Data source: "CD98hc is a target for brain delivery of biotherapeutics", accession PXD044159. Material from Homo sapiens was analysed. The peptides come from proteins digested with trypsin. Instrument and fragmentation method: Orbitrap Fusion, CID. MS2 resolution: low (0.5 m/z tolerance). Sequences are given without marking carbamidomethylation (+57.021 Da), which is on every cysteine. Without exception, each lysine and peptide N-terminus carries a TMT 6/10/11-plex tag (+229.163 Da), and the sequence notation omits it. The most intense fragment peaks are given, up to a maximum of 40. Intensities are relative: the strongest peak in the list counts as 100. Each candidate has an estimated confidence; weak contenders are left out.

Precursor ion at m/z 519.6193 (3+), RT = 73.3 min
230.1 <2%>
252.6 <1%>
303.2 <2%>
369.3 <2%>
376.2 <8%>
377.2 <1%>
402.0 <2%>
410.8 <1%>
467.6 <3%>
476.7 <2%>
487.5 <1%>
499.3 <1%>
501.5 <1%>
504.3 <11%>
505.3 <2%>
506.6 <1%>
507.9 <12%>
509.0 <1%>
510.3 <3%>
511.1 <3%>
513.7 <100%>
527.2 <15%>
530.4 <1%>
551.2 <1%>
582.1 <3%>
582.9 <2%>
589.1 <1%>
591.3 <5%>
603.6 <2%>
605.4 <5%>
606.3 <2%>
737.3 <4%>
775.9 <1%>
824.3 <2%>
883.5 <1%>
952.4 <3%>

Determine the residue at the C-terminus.
Lysine (K)

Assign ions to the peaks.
[(376.2, "y1 +K"), (504.3, "y2 +Q"), (605.4, "y3 +T"), (303.2, "y3^2"), (737.3, "b4"), (952.4, "b6 +SQ"), (476.7, "b6^2"), (527.2, "b7^2 +T"), (591.3, "b8^2 +Q"), (467.6, "b6-H2O^2"), (513.7, "precursor-H2O^3"), (377.2, "y1 iso1"), (505.3, "y2 iso1"), (606.3, "y3 iso1")]

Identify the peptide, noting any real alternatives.
SSFWSQTQK
How sure: 99%

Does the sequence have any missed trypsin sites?
No missed cleavages.

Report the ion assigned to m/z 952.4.
The annotation at m/z 952.4 is b6, which stands for the first 6 residues (SSFWSQ), charge 1+.